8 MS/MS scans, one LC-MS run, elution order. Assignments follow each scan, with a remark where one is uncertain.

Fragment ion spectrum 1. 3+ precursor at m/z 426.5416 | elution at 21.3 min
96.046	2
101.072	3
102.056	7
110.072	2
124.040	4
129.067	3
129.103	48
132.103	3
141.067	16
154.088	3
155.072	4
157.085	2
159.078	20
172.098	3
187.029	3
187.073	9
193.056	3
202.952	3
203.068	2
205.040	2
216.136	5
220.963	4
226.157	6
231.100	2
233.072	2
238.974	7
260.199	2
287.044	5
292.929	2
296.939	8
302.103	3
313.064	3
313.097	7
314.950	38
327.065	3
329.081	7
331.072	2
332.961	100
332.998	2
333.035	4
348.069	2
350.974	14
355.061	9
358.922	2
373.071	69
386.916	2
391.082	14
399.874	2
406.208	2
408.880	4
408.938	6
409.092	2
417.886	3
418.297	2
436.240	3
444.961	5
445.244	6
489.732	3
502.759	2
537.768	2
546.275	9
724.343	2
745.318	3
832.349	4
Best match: GESDEREQSKL, fairly high
Marked peaks:
96.046	2	?
101.072	3	imm(Q)
102.056	7	imm(E)
110.072	2	?
124.040	4	?
129.067	3	?
129.103	48	?
132.103	3	y1
141.067	16	?
154.088	3	?
155.072	4	?
157.085	2	?
159.078	20	a2
172.098	3	?
187.029	3	?
187.073	9	b2
193.056	3	?
202.952	3	?
203.068	2	?
205.040	2	?
216.136	5	?
220.963	4	?
226.157	6	?
231.100	2	?
233.072	2	?
238.974	7	?
260.199	2	y2
287.044	5	?
292.929	2	?
296.939	8	?
302.103	3	?
313.064	3	?
313.097	7	?
314.950	38	?
327.065	3	?
329.081	7	?
331.072	2	?
332.961	100	?
332.998	2	?
333.035	4	?
348.069	2	?
350.974	14	?
355.061	9	?
358.922	2	?
373.071	69	?
386.916	2	?
391.082	14	?
399.874	2	?
406.208	2	?
408.880	4	?
408.938	6	?
409.092	2	?
417.886	3	?
418.297	2	?
436.240	3	y7-H2O^2
444.961	5	?
445.244	6	y7^2
489.732	3	?
502.759	2	y8^2
537.768	2	?
546.275	9	y9^2
724.343	2	?
745.318	3	?
832.349	4	?

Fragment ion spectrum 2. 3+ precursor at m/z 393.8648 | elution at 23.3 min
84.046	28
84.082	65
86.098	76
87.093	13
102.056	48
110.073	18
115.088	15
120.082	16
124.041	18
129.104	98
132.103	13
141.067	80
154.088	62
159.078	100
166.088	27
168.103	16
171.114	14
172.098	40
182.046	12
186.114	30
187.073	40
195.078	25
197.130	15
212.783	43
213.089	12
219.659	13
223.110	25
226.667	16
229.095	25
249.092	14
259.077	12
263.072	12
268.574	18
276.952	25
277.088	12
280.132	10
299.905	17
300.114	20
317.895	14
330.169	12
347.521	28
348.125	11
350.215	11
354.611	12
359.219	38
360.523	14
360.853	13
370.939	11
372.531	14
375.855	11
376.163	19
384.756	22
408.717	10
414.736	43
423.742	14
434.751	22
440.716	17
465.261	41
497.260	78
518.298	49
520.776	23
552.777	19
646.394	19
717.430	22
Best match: GEM(+15.99)EAKTREL, high
Marked peaks:
84.046	28	imm(E-H2O)
84.082	65	imm(K-NH3)
86.098	76	imm(L/I)
87.093	13	?
102.056	48	imm(E)
110.073	18	?
115.088	15	?
120.082	16	?
124.041	18	?
129.104	98	?
132.103	13	y1
141.067	80	?
154.088	62	?
159.078	100	a2
166.088	27	?
168.103	16	?
171.114	14	?
172.098	40	?
182.046	12	?
186.114	30	?
187.073	40	b2
195.078	25	?
197.130	15	?
212.783	43	?
213.089	12	?
219.659	13	?
223.110	25	?
226.667	16	?
229.095	25	?
249.092	14	?
259.077	12	?
263.072	12	?
268.574	18	?
276.952	25	?
277.088	12	?
280.132	10	?
299.905	17	?
300.114	20	?
317.895	14	?
330.169	12	?
347.521	28	?
348.125	11	internal-M(+15.99)EA
350.215	11	y6-H2O^2
354.611	12	?
359.219	38	y6^2
360.523	14	?
360.853	13	?
370.939	11	?
372.531	14	precursor-CH4SO^3
375.855	11	?
376.163	19	?
384.756	22	?
408.717	10	?
414.736	43	y7-H2O^2
423.742	14	y7^2
434.751	22	?
440.716	17	?
465.261	41	y8-CH4SO^2
497.260	78	y8^2
518.298	49	y4
520.776	23	?
552.777	19	y9-H2O^2
646.394	19	y5
717.430	22	y6

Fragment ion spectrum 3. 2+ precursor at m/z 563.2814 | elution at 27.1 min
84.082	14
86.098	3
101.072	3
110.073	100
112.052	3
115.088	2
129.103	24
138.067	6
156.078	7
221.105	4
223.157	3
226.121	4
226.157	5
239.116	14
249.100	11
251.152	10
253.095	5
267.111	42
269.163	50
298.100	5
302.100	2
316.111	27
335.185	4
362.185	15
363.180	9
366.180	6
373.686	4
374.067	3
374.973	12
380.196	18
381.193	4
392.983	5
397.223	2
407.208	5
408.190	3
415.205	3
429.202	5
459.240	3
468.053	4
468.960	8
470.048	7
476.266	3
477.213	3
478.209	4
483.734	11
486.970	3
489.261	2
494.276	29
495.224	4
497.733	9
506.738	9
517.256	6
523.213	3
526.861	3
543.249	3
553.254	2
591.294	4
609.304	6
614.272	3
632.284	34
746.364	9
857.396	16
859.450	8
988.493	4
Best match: HEIHDPQHL, high
Marked peaks:
84.082	14	?
86.098	3	imm(L/I)
101.072	3	imm(Q)
110.073	100	imm(H)
112.052	3	?
115.088	2	?
129.103	24	?
138.067	6	?
156.078	7	?
221.105	4	?
223.157	3	?
226.121	4	internal-PQ
226.157	5	?
239.116	14	a2
249.100	11	b2-H2O
251.152	10	y2-H2O
253.095	5	internal-HD
267.111	42	b2
269.163	50	y2
298.100	5	?
302.100	2	?
316.111	27	?
335.185	4	?
362.185	15	b3-H2O
363.180	9	internal-PQH
366.180	6	internal-IHD
373.686	4	y6^2
374.067	3	?
374.973	12	?
380.196	18	b3
381.193	4	b3 iso1
392.983	5	?
397.223	2	y3
407.208	5	?
408.190	3	?
415.205	3	?
429.202	5	b7^2
459.240	3	?
468.053	4	?
468.960	8	?
470.048	7	?
476.266	3	y4-H2O
477.213	3	?
478.209	4	internal-HDPQ
483.734	11	?
486.970	3	?
489.261	2	a4
494.276	29	y4
495.224	4	internal-EIHD
497.733	9	b8^2
506.738	9	?
517.256	6	b4
523.213	3	?
526.861	3	?
543.249	3	?
553.254	2	?
591.294	4	y5-H2O
609.304	6	y5
614.272	3	b5-H2O
632.284	34	b5
746.364	9	y6
857.396	16	b7
859.450	8	y7
988.493	4	y8

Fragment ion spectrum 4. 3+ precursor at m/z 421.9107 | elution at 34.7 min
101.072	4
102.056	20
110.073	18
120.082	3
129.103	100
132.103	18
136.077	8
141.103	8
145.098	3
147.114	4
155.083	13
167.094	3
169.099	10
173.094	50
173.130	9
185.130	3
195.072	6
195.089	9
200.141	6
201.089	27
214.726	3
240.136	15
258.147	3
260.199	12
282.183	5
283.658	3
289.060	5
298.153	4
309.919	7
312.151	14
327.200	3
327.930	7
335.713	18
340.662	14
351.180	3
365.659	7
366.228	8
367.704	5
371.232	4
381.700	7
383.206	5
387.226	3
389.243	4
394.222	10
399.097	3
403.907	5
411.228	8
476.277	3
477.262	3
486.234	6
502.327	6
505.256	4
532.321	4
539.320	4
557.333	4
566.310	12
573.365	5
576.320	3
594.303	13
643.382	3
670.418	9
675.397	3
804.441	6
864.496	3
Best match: AEAKGHPALEKL, high
Marked peaks:
101.072	4	?
102.056	20	imm(E)
110.073	18	imm(H)
120.082	3	?
129.103	100	?
132.103	18	y1
136.077	8	?
141.103	8	?
145.098	3	?
147.114	4	?
155.083	13	?
167.094	3	?
169.099	10	?
173.094	50	a2
173.130	9	?
185.130	3	?
195.072	6	?
195.089	9	?
200.141	6	?
201.089	27	b2
214.726	3	?
240.136	15	?
258.147	3	?
260.199	12	y2
282.183	5	internal-PAL
283.658	3	?
289.060	5	?
298.153	4	?
309.919	7	?
312.151	14	?
327.200	3	y6-NH3^2
327.930	7	?
335.713	18	y6^2
340.662	14	?
351.180	3	?
365.659	7	?
366.228	8	?
367.704	5	?
371.232	4	y3-H2O
381.700	7	b8^2
383.206	5	?
387.226	3	?
389.243	4	y3
394.222	10	internal-AKGH
399.097	3	?
403.907	5	?
411.228	8	internal-PALE
476.277	3	?
477.262	3	?
486.234	6	?
502.327	6	y4
505.256	4	?
532.321	4	y10^2
539.320	4	internal-PALEK
557.333	4	?
566.310	12	a6
573.365	5	y5
576.320	3	?
594.303	13	b6
643.382	3	?
670.418	9	y6
675.397	3	?
804.441	6	?
864.496	3	y8

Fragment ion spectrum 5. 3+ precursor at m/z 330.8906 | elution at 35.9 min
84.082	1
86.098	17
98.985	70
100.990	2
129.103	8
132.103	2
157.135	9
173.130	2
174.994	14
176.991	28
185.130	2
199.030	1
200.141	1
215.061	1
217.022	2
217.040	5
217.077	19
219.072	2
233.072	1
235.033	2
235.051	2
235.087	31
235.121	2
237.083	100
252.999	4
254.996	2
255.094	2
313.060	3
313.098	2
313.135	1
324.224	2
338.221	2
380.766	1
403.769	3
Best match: LALAKKPHI, very low; or ALAKKPHII, very low
Marked peaks for the leading candidate:
84.082	1	imm(K-NH3)
86.098	17	imm(L/I)
98.985	70	?
100.990	2	?
129.103	8	?
132.103	2	y1
157.135	9	a2
173.130	2	?
174.994	14	?
176.991	28	?
185.130	2	b2
199.030	1	?
200.141	1	?
215.061	1	?
217.022	2	?
217.040	5	?
217.077	19	?
219.072	2	?
233.072	1	?
235.033	2	?
235.051	2	?
235.087	31	?
235.121	2	?
237.083	100	?
252.999	4	?
254.996	2	?
255.094	2	?
313.060	3	?
313.098	2	?
313.135	1	?
324.224	2	?
338.221	2	?
380.766	1	?
403.769	3	y7^2

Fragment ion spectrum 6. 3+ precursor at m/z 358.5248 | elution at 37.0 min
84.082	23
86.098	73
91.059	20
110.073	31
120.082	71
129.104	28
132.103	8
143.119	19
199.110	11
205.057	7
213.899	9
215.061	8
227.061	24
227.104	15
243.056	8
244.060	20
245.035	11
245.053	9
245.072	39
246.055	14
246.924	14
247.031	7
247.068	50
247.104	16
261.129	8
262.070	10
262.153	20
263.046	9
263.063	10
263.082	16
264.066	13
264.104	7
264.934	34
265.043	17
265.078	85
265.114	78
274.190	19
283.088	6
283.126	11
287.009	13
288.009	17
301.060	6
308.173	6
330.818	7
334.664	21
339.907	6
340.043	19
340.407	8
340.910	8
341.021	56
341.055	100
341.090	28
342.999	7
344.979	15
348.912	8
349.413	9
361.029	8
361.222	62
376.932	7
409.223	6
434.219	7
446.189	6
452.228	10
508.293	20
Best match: GLHSGNFSRV, high
Marked peaks:
84.082	23	?
86.098	73	imm(L/I)
91.059	20	?
110.073	31	imm(H)
120.082	71	imm(F)
129.104	28	?
132.103	8	?
143.119	19	a2
199.110	11	?
205.057	7	?
213.899	9	?
215.061	8	?
227.061	24	?
227.104	15	?
243.056	8	?
244.060	20	?
245.035	11	?
245.053	9	?
245.072	39	?
246.055	14	?
246.924	14	?
247.031	7	?
247.068	50	?
247.104	16	?
261.129	8	?
262.070	10	?
262.153	20	?
263.046	9	?
263.063	10	?
263.082	16	?
264.066	13	?
264.104	7	?
264.934	34	?
265.043	17	?
265.078	85	?
265.114	78	?
274.190	19	y2
283.088	6	?
283.126	11	?
287.009	13	?
288.009	17	?
301.060	6	?
308.173	6	b3
330.818	7	?
334.664	21	?
339.907	6	?
340.043	19	?
340.407	8	?
340.910	8	?
341.021	56	?
341.055	100	?
341.090	28	?
342.999	7	?
344.979	15	?
348.912	8	?
349.413	9	?
361.029	8	?
361.222	62	y3
376.932	7	?
409.223	6	?
434.219	7	b5-H2O
446.189	6	?
452.228	10	b5
508.293	20	y4

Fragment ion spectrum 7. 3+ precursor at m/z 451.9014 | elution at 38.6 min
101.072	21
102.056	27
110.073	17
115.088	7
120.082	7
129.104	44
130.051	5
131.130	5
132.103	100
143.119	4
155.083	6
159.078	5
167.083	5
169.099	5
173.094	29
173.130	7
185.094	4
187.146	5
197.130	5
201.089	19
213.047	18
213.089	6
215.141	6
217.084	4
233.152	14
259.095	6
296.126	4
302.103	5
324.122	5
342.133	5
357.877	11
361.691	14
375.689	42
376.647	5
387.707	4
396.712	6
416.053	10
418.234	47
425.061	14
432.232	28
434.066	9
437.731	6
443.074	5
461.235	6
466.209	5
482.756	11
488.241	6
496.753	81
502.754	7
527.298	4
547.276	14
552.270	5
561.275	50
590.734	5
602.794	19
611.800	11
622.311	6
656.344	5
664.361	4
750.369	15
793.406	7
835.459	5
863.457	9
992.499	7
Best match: AEQHRQIEETL, high
Marked peaks:
101.072	21	imm(Q)
102.056	27	imm(E)
110.073	17	imm(H)
115.088	7	?
120.082	7	?
129.104	44	?
130.051	5	?
131.130	5	?
132.103	100	y1
143.119	4	?
155.083	6	?
159.078	5	?
167.083	5	?
169.099	5	?
173.094	29	a2
173.130	7	?
185.094	4	?
187.146	5	?
197.130	5	?
201.089	19	b2
213.047	18	?
213.089	6	?
215.141	6	y2-H2O
217.084	4	?
233.152	14	y2
259.095	6	internal-EE
296.126	4	?
302.103	5	?
324.122	5	?
342.133	5	?
357.877	11	?
361.691	14	?
375.689	42	b6^2
376.647	5	?
387.707	4	?
396.712	6	?
416.053	10	?
418.234	47	?
425.061	14	?
432.232	28	b7^2
434.066	9	?
437.731	6	?
443.074	5	?
461.235	6	?
466.209	5	b4
482.756	11	?
488.241	6	b8-NH3^2
496.753	81	b8^2
502.754	7	?
527.298	4	internal-RQIE
547.276	14	?
552.270	5	b9-H2O^2
561.275	50	b9^2
590.734	5	?
602.794	19	b10-H2O^2
611.800	11	b10^2
622.311	6	b5
656.344	5	?
664.361	4	?
750.369	15	b6
793.406	7	?
835.459	5	a7
863.457	9	b7
992.499	7	b8

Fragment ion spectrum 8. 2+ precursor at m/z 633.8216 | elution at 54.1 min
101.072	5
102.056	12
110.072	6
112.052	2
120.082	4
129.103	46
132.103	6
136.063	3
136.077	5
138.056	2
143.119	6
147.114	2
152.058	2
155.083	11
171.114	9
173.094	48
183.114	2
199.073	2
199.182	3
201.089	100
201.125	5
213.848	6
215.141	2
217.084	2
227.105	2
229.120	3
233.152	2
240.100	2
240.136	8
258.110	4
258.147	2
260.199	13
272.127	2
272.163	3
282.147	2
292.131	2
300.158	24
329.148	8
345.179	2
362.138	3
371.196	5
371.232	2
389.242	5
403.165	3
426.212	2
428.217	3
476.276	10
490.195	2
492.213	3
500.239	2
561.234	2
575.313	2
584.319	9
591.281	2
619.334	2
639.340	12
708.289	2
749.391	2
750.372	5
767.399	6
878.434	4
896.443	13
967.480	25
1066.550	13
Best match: AEVAEQYSEKL, high
Marked peaks:
101.072	5	imm(Q)
102.056	12	imm(E)
110.072	6	?
112.052	2	?
120.082	4	?
129.103	46	?
132.103	6	y1
136.063	3	?
136.077	5	imm(Y)
138.056	2	?
143.119	6	internal-VA-CO
147.114	2	?
152.058	2	?
155.083	11	?
171.114	9	internal-VA
173.094	48	a2
183.114	2	?
199.073	2	internal-SE-H2O
199.182	3	?
201.089	100	b2
201.125	5	internal-EV-CO
213.848	6	?
215.141	2	?
217.084	2	internal-SE
227.105	2	?
229.120	3	internal-EV
233.152	2	?
240.100	2	internal-EQ-H2O
240.136	8	internal-EK-H2O
258.110	4	internal-EQ
258.147	2	internal-EK
260.199	13	y2
272.127	2	?
272.163	3	a3
282.147	2	b3-H2O
292.131	2	internal-QY
300.158	24	b3
329.148	8	internal-AEQ
345.179	2	internal-SEK
362.138	3	?
371.196	5	b4
371.232	2	y3-H2O
389.242	5	y3
403.165	3	?
426.212	2	?
428.217	3	internal-VAEQ
476.276	10	y4
490.195	2	?
492.213	3	internal-AEQY
500.239	2	b5
561.234	2	?
575.313	2	?
584.319	9	?
591.281	2	?
619.334	2	?
639.340	12	y5
708.289	2	?
749.391	2	y6-H2O
750.372	5	y6-NH3
767.399	6	y6
878.434	4	y7-H2O
896.443	13	y7
967.480	25	y8
1066.550	13	y9

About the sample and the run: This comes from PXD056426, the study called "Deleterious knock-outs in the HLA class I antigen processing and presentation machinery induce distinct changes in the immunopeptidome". Taxon: Homo sapiens. The study examines how knocking out single genes of the HLA class I antigen processing and presentation machinery (B2M, TAP1, TAP2, TAPBP, IRF2, PDIA3, ERAP1, GANAB, SPPL3, CANX, CALR) in isogenic HAP1 cells changes the presented immunopeptidome compared with wild type cells. Three biological replicates per clone were immunoprecipitated for HLA-I peptides and measured by DDA and DIA, alongside shotgun proteomics. No enzymatic digestion preceded the measurement of these peptides. The fragmentation method was HCD, and the measurements were made on Q Exactive HF.